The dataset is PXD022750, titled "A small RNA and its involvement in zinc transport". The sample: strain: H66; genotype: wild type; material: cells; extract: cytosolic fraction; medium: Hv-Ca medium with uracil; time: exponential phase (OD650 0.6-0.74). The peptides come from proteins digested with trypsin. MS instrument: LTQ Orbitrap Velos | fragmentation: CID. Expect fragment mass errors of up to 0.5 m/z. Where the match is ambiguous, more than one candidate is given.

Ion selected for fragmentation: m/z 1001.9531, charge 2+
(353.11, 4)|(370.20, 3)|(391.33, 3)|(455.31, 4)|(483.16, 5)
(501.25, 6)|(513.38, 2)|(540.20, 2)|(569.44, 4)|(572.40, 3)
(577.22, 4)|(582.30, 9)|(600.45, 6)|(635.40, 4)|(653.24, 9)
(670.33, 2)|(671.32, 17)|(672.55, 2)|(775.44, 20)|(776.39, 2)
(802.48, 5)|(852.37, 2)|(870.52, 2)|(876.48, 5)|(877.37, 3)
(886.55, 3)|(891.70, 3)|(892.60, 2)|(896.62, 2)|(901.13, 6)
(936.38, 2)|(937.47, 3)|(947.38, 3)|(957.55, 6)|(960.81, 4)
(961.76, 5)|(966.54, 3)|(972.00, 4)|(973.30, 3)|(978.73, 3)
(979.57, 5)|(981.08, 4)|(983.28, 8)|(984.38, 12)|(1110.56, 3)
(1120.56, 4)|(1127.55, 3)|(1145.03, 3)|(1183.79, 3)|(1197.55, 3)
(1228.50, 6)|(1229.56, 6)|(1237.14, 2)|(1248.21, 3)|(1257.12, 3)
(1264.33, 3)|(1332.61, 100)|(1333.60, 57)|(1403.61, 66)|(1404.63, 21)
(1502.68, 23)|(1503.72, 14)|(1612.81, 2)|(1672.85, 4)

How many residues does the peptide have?
A total of 19 residues.

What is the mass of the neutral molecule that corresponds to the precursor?
By the relation M = (m/z − 1.00728) × 2, M is 2001.892 Da.

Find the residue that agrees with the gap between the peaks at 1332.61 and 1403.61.
Gap 71.00: alanine (A), residue mass 71.04.

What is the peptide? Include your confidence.
SDGAGIVAPDDETPTWSER
Confidence in the match: very high

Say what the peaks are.
391.33 -> y3+, 577.22 -> y4+, 775.44 -> y6+, 876.48 -> y7+, 1120.56 -> y9+, 1332.61 -> y11+, 1403.61 -> y12+, 1502.68 -> y13+, 1672.85 -> y15+, 901.13 -> y17++, 501.25 -> b6+, 600.45 -> b7+, 671.32 -> b8+, 1127.55 -> b12+, 1228.50 -> b13+, 1612.81 -> b16+, 370.20 -> b5-H2O+, 483.16 -> b6-H2O+, 582.30 -> b7-H2O+, 653.24 -> b8-H2O+, 572.40 -> a7+, 776.39 -> y6+ iso1, 877.37 -> y7+ iso1, 1229.56 -> b13+ iso1, 1333.60 -> y11+ iso1, 1404.63 -> y12+ iso1, 1503.72 -> y13+ iso1